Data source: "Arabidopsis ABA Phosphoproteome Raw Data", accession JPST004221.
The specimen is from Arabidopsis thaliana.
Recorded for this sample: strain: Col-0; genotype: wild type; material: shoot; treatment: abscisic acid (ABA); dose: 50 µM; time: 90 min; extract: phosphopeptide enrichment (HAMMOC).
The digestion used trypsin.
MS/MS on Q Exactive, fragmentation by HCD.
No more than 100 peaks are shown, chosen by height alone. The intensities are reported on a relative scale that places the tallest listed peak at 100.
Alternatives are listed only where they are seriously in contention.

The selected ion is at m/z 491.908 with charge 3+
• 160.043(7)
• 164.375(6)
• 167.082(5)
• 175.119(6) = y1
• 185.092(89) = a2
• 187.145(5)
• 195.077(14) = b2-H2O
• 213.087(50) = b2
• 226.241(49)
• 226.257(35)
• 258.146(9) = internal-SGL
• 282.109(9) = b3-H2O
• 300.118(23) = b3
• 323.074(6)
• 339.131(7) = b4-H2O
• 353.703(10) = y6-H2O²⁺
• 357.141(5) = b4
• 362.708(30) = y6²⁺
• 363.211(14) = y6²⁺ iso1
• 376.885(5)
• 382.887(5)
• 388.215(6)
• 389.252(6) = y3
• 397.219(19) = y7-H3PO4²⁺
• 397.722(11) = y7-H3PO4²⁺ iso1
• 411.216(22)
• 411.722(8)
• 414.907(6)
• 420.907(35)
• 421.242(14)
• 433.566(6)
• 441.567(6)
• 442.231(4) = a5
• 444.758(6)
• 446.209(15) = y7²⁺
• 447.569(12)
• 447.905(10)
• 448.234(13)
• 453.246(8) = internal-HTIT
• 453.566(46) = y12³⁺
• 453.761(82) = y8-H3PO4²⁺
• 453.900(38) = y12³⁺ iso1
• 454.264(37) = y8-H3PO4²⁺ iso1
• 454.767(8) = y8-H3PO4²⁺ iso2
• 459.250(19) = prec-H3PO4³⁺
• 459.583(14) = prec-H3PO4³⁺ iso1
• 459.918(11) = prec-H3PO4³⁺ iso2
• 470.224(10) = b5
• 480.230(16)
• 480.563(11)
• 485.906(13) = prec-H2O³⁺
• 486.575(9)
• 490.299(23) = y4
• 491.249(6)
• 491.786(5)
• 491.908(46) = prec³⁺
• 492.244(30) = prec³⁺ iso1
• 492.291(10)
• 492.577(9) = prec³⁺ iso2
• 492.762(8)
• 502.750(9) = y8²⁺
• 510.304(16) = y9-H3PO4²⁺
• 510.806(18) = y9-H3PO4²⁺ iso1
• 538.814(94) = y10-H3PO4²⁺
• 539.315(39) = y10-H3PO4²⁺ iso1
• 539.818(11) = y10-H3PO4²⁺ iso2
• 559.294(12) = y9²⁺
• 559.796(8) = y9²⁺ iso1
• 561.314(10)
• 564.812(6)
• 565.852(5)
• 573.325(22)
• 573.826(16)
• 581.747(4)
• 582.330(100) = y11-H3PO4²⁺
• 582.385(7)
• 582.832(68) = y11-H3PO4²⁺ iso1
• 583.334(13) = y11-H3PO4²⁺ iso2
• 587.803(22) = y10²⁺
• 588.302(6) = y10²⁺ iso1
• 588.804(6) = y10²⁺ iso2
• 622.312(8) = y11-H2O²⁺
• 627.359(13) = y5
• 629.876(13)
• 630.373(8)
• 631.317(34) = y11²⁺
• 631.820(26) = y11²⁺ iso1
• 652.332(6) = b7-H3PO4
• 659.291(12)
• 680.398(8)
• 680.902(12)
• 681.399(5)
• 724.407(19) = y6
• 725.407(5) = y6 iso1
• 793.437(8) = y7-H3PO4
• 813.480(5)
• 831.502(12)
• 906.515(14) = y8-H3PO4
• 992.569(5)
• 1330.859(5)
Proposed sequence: DPSGLLS[Phospho]PHTITR - 0.99
PTMs: phosphorylation on S7 | Backbone bonds with an ion: 11 of 12 | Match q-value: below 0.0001 | Residues the ladder does not order: I11-T12